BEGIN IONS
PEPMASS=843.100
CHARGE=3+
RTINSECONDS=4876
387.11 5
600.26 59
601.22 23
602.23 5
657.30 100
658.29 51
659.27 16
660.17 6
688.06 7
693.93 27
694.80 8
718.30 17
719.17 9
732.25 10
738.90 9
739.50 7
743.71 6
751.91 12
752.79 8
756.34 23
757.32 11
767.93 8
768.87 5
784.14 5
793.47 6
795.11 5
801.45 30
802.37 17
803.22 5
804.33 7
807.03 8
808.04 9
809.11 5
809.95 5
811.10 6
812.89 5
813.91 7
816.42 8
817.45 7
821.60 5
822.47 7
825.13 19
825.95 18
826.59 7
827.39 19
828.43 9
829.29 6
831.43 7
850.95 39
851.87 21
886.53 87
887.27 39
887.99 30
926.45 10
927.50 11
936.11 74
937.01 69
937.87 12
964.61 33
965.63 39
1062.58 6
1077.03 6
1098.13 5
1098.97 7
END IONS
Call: APSMPFTPGMEAVGEVVAVGPGLTGR (90%)
Modified residues: none
Chemical formula: C111H179N29O34S2
Theoretical neutral mass: 2526.2611 Da
Intensity explained: 53%
Bonds covered: 10 of 25
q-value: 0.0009
Peak annotations: 387.11 b4, 600.26 y6, 601.22 y6 M+1, 657.30 y7, 658.29 y7 M+1, 732.25 b7, 751.91 b15(2+), 756.34 y8, 757.32 y8 M+1, 801.45 b16(2+), 821.60 y17(2+), 827.39 y9, 828.43 y9 M+1, 850.95 b17(2+), 886.53 b18(2+), 926.45 y10, 936.11 b19(2+), 964.61 b20(2+), 1098.13 b23(2+)

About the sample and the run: Protease used: trypsin. MS/MS fragmentation: CID. The fragment scans are low resolution (about ±0.5 m/z).